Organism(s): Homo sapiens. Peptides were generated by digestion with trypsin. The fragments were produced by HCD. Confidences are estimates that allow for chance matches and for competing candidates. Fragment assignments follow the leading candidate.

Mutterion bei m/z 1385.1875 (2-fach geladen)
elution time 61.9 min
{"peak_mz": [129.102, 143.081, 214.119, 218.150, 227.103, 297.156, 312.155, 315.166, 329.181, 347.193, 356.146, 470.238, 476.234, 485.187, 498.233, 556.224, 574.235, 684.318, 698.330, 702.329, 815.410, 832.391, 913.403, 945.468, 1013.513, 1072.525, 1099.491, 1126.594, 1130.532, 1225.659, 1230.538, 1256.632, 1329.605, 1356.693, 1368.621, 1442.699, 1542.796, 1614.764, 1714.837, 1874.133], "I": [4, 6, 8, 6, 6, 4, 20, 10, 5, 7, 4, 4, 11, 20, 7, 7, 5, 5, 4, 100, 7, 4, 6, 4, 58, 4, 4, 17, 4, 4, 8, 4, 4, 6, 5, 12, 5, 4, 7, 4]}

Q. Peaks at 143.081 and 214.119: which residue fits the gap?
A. A difference of 71.038 is observed; it matches alanine (A), residue mass 71.037.

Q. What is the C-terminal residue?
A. Residue: lysine (K).

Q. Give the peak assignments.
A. 702.329 is y6; 1013.513 is y9; 312.155 is internal PVD; 485.187 is internal PEEE; 1126.594 is y10; 476.234 is y4; 315.166 is b3; 214.119 is b2; 556.224 is internal PEEEA; 815.410 is y7; 347.193 is y3; 498.233 is internal PVDW; 1714.837 is y16; 218.150 is y2; 143.081 is b1; 1356.693 is y12; 227.103 is internal PE; 684.318 is y6-H2O; 329.181 is y3-H2O; 1542.796 is y14; 297.156 is b3-H2O; 356.146 is internal PEE; 129.102 is y1-H2O; 1072.525 is y19 2+; 1225.659 is y11; 698.330 is b13-H2O 2+

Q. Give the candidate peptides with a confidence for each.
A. (carb)-VATPVDWKDGDSVMVLPTIPEEEAK
ID confidence: very high, 99%

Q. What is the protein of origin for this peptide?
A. Peroxiredoxin-6 (PRDX6, P30041), residues 175 to 199.

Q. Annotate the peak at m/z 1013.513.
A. The ion y9 gives the peak at m/z 1013.513; it corresponds to the last 9 residues (PTIPEEEAK), charge 1+.

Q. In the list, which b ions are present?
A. b1, b2 and b3.